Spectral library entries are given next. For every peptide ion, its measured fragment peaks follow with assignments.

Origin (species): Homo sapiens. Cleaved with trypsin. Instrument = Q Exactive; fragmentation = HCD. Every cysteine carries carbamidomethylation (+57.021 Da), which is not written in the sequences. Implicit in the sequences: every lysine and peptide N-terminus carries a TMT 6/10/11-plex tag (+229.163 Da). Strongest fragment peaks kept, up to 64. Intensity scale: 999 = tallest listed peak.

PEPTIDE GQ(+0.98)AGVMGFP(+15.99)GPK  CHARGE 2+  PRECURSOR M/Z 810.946
100.097 <32>
104.053 <36> = immonium M
107.967 <60>
110.072 <70>
120.081 <107> = immonium F
136.076 <38>
138.055 <239>
143.081 <32> = int. P(+15.99)G-CO
155.081 <41> = int. GP
156.123 <34>
168.066 <51>
171.076 <61> = int. P(+15.99)G
173.149 <105>
175.119 <58>
176.160 <34>
186.076 <31>
186.153 <118>
188.159 <56>
204.087 <71>
229.166 <47>
230.170 <999> = whole tag
248.180 <46>
259.196 <47> = a1
274.091 <37>
287.191 <147> = b1
318.212 <39>
319.210 <42>
333.216 <28>
361.211 <50>
371.760 <33>
376.275 <154> = y1
388.239 <181> = a2
402.253 <26>
414.233 <33>
416.234 <328> = b2
459.276 <88> = a3
473.292 <53>
473.328 <441> = y2
486.270 <38>
487.271 <199> = b3
530.349 <90> = y3
544.292 <367> = b4
572.359 <50>
591.319 <37>
615.366 <275> = a5
625.390 <34> = y4-H2O
642.399 <40>
643.358 <162> = b5
643.397 <912> = y4
708.424 <30>
746.407 <32> = a6
774.401 <200> = b6
790.465 <64> = y5
831.423 <342> = b7
847.486 <138> = y6
920.501 <40>
950.496 <204> = a8
978.490 <218> = b8
1134.618 <32> = y9
1148.559 <28> = b10
1205.655 <31> = y10
1463.756 <42>
1465.760 <82>
1466.764 <121>
Match confidence: 99%

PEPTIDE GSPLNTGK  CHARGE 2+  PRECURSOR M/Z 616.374
101.071 <56>
102.055 <72>
103.055 <25>
110.072 <63>
120.081 <484>
165.102 <47>
172.071 <39>
173.150 <51>
175.119 <66>
175.156 <29>
176.160 <41>
183.149 <32>
186.153 <57>
188.159 <74>
226.082 <47>
230.161 <34>
230.170 <999> = whole tag
248.181 <77>
258.671 <26>
259.196 <34> = a1
287.191 <131> = b1
301.244 <34>
313.243 <37>
317.202 <33>
329.239 <41>
342.270 <37>
346.229 <122> = a2
358.228 <26>
374.224 <179> = b2
376.275 <229> = y1
386.259 <25>
390.209 <31>
398.162 <41>
430.285 <33>
433.297 <94> = y2
437.729 <31>
438.229 <71>
461.255 <130>
516.334 <43> = y3-H2O
529.355 <40>
530.351 <74>
534.345 <74> = y3
546.345 <53>
556.364 <46> = a4
569.824 <26>
574.339 <89>
575.342 <97>
584.358 <37> = b4
587.314 <38>
601.380 <25>
607.367 <30> = p-H2O++
607.867 <33> = p-H2O++ isotope
648.388 <79> = y4
698.404 <49> = b5
703.380 <69>
704.382 <80>
818.428 <26>
858.523 <85> = y6
874.448 <29>
875.446 <49>
1002.580 <30>
1073.619 <30>
1074.615 <103>
1076.624 <116>
Match confidence: 99%

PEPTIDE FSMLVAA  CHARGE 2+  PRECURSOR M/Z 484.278
104.053 <63> = immonium M
115.087 <19>
143.081 <11> = y2-H2O
143.118 <64> = int. VA-CO
161.092 <399> = y2
171.113 <61> = int. VA
173.149 <10>
185.165 <13>
230.170 <154> = whole tag
232.147 <36>
349.243 <56> = a1
376.275 <24>
377.238 <151> = b1
434.258 <11>
436.275 <55> = a2
446.259 <67> = b2-H2O
463.264 <22>
464.270 <538> = b2
549.305 <23>
565.300 <34>
567.316 <284> = a3
577.300 <129> = b3-H2O
594.307 <38>
595.310 <999> = b3
664.406 <11>
680.399 <167> = a4
707.394 <25>
708.394 <511> = b4
779.470 <21> = a5
807.463 <40> = b5
Match confidence: 95%